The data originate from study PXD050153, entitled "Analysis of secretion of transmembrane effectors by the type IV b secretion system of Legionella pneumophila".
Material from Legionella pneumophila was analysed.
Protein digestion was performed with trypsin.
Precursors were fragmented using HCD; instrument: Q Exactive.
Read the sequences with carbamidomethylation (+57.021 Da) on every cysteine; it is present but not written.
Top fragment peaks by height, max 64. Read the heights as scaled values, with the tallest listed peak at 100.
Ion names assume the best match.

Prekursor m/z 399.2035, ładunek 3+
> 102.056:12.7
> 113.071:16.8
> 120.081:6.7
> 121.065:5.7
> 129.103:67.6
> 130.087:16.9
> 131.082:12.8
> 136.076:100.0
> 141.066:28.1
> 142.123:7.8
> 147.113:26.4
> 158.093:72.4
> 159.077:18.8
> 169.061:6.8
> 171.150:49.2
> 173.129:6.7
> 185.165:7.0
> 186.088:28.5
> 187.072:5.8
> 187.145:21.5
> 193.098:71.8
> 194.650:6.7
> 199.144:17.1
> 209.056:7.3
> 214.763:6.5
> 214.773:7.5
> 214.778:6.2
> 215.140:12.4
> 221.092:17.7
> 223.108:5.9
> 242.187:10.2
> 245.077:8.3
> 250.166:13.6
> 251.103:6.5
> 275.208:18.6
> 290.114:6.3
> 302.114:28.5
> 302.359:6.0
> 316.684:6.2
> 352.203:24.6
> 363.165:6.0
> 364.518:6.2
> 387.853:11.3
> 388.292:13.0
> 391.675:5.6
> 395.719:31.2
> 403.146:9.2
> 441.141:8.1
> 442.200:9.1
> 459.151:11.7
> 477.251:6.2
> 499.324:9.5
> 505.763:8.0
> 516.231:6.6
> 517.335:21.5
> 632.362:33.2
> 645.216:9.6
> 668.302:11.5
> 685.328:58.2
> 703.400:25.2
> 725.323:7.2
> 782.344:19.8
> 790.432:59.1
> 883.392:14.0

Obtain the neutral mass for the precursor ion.
Applying (m/z − 1.00728) × 3 yields 1194.589 Da.

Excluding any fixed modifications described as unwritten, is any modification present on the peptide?
Modifications to report: none.

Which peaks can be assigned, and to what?
* 147.113 = y1
* 275.208 = y2
* 388.292 = y3
* 194.650 = y3^2+
* 517.335 = y4
* 632.362 = y5
* 316.684 = y5^2+
* 703.400 = y6
* 352.203 = y6^2+
* 790.432 = y7
* 395.719 = y7^2+
* 477.251 = y8^2+
* 505.763 = y9^2+
* 186.088 = b2
* 129.103 = y1-H2O
* 130.087 = y1-NH3
* 499.324 = y4-H2O
* 250.166 = y4-H2O^2+
* 169.061 = b2-NH3
* 158.093 = a2
* 131.082 = int. SA-CO
* 141.066 = int. SA-H2O
* 159.077 = int. SA
* 187.072 = int. AD
* 193.098 = int. GY-CO
* 221.092 = int. GY
* 223.108 = int. YS-CO
* 242.187 = int. LK
* 245.077 = int. DE
* 251.103 = int. YS
* 403.146 = int. SADE
* 102.056 = imm. E
* 136.076 = imm. Y

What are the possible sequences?
NAGYSADELKK
Conf.: near certain
Other candidates: nothing close

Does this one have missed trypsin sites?
1: after K10.